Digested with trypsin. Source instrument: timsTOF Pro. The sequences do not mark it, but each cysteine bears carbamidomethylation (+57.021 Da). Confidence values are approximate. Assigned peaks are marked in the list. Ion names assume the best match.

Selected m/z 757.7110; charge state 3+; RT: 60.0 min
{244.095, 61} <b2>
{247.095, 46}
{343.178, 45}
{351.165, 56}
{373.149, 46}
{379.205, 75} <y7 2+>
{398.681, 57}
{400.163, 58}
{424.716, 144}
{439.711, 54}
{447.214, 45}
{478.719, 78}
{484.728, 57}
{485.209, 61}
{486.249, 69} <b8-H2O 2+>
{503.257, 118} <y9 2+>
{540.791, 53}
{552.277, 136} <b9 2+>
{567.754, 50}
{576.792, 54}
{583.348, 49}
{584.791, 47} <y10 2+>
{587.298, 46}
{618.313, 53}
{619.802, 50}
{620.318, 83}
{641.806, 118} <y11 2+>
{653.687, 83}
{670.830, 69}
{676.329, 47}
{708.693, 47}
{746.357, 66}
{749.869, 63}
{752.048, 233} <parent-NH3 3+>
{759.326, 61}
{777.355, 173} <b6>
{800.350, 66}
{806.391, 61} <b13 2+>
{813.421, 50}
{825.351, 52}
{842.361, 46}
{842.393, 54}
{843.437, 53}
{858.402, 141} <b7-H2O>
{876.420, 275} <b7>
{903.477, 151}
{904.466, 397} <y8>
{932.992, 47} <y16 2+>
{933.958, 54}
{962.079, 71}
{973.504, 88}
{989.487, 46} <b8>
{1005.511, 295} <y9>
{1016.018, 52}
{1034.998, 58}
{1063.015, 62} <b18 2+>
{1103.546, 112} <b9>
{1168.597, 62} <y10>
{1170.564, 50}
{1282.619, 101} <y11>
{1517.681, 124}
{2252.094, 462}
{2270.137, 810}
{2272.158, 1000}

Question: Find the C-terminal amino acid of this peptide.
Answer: Lysine (K)

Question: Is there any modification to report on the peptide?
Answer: No, nothing to report.

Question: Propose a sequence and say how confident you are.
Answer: ENYKNQVLNYTFPAHFTGK (0.99)

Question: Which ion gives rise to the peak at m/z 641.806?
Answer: Peak m/z 641.806 -> y11 2+: the last 11 residues (NYTFPAHFTGK), charge 2+.

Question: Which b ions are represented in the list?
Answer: b2, b6, b7, b8, b9, b13 and b18.

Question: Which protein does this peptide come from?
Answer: Phosphoribosylformylglycinamidine synthase (purL, A0A1J7BM76), residues 946 to 964.

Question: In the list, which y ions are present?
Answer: y7, y8, y9, y10, y11 and y16.